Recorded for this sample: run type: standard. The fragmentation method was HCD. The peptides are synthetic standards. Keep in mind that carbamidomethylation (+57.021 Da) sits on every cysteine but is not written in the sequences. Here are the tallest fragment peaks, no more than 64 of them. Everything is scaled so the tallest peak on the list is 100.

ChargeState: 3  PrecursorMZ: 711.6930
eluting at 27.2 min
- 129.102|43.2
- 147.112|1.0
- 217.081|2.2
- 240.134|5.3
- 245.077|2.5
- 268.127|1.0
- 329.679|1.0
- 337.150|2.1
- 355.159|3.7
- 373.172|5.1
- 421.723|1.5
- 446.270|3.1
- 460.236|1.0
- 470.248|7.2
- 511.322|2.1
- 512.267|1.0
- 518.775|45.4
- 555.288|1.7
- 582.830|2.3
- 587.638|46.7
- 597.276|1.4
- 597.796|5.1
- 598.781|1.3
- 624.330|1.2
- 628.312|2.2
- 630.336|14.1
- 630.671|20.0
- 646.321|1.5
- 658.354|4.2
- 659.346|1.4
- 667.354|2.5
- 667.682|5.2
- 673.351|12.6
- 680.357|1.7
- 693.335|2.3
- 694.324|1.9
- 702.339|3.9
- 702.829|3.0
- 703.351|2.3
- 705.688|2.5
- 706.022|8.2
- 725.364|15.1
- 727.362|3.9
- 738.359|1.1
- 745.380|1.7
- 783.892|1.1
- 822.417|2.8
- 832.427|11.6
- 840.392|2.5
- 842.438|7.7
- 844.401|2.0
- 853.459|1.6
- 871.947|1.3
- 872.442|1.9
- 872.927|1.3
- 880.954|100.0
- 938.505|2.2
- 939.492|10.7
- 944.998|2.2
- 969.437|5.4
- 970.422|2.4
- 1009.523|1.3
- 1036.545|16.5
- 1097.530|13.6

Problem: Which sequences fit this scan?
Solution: DEKPPLCEKPPPSPDITGR - confident

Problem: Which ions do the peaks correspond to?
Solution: 446.270 (y4) | 658.354 (y6 +PD) | 329.679 (y6^2) | 745.380 (y7 +S) | 842.438 (y8 +P) | 421.723 (y8^2) | 939.492 (y9 +P) | 470.248 (y9^2) | 1036.545 (y10 +P) | 518.775 (y10^2) | 582.830 (y11^2 +K) | 727.362 (y13^2 +CE) | 783.892 (y14^2 +L) | 832.427 (y15^2 +P) | 880.954 (y16^2 +P) | 587.638 (y16^3) | 944.998 (y17^2 +K) | 630.336 (y17^3) | 1009.523 (y18^2 +E) | 673.351 (y18^3) | 245.077 (b2 +DE) | 373.172 (b3 +K) | 680.357 (b6 +PPL) | 840.392 (b7 +C) | 969.437 (b8 +E) | 1097.530 (b9 +K) | 597.796 (b10^2 +P) | 646.321 (b11^2 +P) | 738.359 (b13^2 +PS) | 844.401 (b15^2 +PD) | 871.947 (y16-H2O^2) | 872.442 (y16-NH3^2) | 355.159 (b3-H2O) | 217.081 (a2) | 705.688 (p-H2O^3) | 706.022 (p-NH3^3) | 628.312 (internal PLCEK) | 725.364 (internal PPLCEK) | 630.671 (y17^3 iso1)